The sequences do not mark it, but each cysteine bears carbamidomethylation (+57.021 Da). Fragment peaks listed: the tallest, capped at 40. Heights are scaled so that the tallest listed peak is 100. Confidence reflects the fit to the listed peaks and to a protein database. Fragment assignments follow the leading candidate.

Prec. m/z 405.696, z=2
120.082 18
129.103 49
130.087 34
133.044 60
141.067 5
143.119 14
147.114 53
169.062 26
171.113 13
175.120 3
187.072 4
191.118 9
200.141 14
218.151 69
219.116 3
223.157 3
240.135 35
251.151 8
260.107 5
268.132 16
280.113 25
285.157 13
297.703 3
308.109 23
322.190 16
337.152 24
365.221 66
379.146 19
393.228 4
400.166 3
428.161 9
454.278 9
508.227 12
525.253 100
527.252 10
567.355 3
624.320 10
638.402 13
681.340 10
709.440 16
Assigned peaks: imm. F = 120.082, y1-H2O = 129.103, y1-NH3 = 130.087, imm. C(cam) = 133.044, y1 = 147.114, b2-H2O = 169.062, b2 = 187.072, internal FA-CO = 191.118, y2-H2O = 200.141, y2 = 218.151, internal FA = 219.116, internal VC = 260.107, b3-H2O = 268.132, internal CF-CO = 280.113, internal CF = 308.109, y3 = 365.221, internal CFA = 379.146, b4-H2O = 428.161, y4-NH3 = 508.227, y4 = 525.253, y5 = 624.320, y6 = 681.340
Rank 1: EGVCFAK 0.99
Calculated monoisotopic mass: 809.3742 Da
Backbone bonds with an ion: 6 of 6
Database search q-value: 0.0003
Measured neutral mass: 809.377 Da

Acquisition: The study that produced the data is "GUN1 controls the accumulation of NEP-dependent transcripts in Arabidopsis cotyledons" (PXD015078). Derived from Arabidopsis thaliana. Soluble protein extracts from 6-day-old seedlings grown on plates with or without the plastid translation inhibitor lincomycin were analysed by DDA proteomics to find chloroplast transit peptide fragments. Wild type and gun1 mutants were compared; the runs here are wild type (Col-0) only. Recorded for this sample: strain: Col-0; genotype: wild type; material: seedlings (cotyledons); treatment: lincomycin; time: 6 days after sowing; extract: soluble protein fraction. Protease: trypsin. Analysis was carried out on Q Exactive.